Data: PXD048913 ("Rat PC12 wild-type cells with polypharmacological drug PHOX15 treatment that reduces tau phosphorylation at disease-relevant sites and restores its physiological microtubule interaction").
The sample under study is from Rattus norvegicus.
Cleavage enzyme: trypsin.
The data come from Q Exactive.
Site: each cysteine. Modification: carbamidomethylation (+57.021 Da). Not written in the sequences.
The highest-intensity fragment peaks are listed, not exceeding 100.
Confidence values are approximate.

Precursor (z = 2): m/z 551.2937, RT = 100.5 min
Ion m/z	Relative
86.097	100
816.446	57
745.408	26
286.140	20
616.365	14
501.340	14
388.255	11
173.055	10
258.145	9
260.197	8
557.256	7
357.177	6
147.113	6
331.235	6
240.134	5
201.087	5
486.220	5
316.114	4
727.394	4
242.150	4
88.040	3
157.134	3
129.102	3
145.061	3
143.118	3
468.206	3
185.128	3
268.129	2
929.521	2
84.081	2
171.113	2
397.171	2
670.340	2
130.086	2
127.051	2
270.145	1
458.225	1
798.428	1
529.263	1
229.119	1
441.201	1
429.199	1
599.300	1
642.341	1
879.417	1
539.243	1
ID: DGLAEDLGALK, probability 99%
Mods: none
Elemental formula: C47H80N12O18
Calculated mass: 1100.5714 Da
Precursor error: +1.4 ppm
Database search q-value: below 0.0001
Measured neutral mass: 1100.573 Da
Order taken from the database: D1-G2
Annotation:
y1: 147.113
y2: 260.197
y3: 331.235
y4: 388.255
y5: 501.340
y6: 616.365
y7: 745.408
y8: 816.446
b2: 173.055
b3: 286.140
b4: 357.177
b5: 486.220
y1-H2O: 129.102
y1-NH3: 130.086
y7-H2O: 727.394
b3-H2O: 268.129
b5-H2O: 468.206
a1: 88.040
a2: 145.061
a3: 258.145
a5: 458.225
GL-CO internal: 143.118
LA-CO internal: 157.134
GL internal: 171.113
LA internal: 185.128
AE internal: 201.087
DL internal: 229.119
GLA internal: 242.150
AED internal: 316.114
LAED internal: 429.199
imm K-NH3: 84.081
imm L/I: 86.097